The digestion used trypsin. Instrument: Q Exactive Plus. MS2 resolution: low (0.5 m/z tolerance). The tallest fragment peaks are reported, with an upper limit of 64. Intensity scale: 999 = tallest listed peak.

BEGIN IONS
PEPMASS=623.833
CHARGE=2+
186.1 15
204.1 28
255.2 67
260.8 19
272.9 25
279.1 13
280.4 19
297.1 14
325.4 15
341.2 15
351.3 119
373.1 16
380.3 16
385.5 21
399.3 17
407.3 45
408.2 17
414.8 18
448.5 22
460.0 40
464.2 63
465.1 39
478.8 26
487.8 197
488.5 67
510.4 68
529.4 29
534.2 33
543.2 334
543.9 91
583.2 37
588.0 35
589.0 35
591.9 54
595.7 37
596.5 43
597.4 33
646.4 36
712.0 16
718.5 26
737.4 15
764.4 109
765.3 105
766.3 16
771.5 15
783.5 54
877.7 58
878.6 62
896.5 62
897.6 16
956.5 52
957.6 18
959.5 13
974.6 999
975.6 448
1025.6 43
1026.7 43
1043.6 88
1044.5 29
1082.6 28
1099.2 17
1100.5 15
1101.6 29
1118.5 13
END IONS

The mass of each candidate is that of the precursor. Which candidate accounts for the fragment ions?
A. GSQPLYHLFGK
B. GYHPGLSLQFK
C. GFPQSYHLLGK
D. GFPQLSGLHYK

GSQPLYHLFGK, option A.

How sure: very high
Interpreted peaks: 204.1 is y2+ | 255.2 is b3-H2O+ | 351.3 is y3+ | 464.2 is y4+ | 487.8 is y8++ | 646.4 is b6+ | 764.4 is y6+ | 783.5 is b7+ | 877.7 is y7+ | 878.6 is b8-H2O+ | 896.5 is b8+ | 897.6 is b8+ 13C | 956.5 is y8-H2O+ | 974.6 is y8+ | 975.6 is y8+ 13C | 1025.6 is b9-H2O+ | 1026.7 is b9-NH3+ | 1043.6 is b9+ | 1044.5 is b9+ 13C | 1082.6 is b10-H2O+